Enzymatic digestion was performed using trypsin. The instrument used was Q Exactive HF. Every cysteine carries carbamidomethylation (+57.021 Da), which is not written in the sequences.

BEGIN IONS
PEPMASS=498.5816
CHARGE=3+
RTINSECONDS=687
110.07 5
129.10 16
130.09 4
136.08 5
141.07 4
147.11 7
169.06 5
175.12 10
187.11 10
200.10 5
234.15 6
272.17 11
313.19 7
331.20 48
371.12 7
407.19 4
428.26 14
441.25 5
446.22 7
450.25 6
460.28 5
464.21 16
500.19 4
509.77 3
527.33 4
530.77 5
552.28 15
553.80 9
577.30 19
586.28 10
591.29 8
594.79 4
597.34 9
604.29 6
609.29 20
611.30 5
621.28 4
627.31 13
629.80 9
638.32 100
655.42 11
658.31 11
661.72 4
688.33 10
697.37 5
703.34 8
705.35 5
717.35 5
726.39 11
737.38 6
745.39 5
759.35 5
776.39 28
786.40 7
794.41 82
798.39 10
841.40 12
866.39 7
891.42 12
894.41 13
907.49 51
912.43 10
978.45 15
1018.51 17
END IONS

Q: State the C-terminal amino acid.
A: Lysine, i.e. K.

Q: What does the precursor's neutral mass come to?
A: Neutral mass = 3 × (m/z − 1.00728) = 1492.723 Da.

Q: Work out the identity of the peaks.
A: y1 (147.11), y2 (234.15), y3 (331.20), y4 (446.22), y5 (609.29), y6 (737.38), y7 (794.41), y8 (907.49), y10^2 (553.80), y1-H2O (129.10), y1-NH3 (130.09), y3-H2O (313.19), y7-H2O (776.39), y9-NH3^2 (509.77), y13-NH3^2 (703.34), b2-NH3 (169.06), b4-NH3 (371.12), AQ internal (200.10), KYD internal (407.19), GKYD internal (464.21), imm. Y (136.08)

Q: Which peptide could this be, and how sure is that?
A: ANSDAQLGKYDPSK - secure, 99%